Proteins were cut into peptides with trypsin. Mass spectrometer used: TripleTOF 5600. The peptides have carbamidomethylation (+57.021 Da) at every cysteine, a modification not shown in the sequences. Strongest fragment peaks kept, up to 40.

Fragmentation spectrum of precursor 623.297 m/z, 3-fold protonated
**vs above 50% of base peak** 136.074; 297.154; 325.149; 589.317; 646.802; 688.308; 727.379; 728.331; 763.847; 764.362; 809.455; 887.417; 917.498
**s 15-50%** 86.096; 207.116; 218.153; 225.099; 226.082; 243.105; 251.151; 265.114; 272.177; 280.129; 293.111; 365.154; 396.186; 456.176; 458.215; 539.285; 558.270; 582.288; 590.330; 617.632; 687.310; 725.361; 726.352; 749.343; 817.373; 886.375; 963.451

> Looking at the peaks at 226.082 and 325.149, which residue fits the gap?
Gap of 99.067 observed, consistent with residue mass 99.068 for valine (V).

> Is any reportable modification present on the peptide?
Yes. Reportable: cyclisation to pyroglutamate on the N-terminus.

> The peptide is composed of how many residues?
Residue count: 15.

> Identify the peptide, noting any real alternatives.
1. (pyro)-QNVAYQYLCRLEEAK, 99%

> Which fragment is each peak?
86.096 immonium L/I, 136.074 immonium Y, 226.082 b2, 297.154 a3, 325.149 b3, 396.186 b4, 582.288 y9-18^2, 589.317 y5, 617.632 prec-17^3, 687.310 b6, 817.373 b13-17^2, 963.451 b8

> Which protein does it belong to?
Ras GTPase-activating-like protein IQGAP3 (IQGAP3, Q86VI3), residues 27 to 41.

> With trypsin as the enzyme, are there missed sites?
missed=1; after R10.

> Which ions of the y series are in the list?
y5.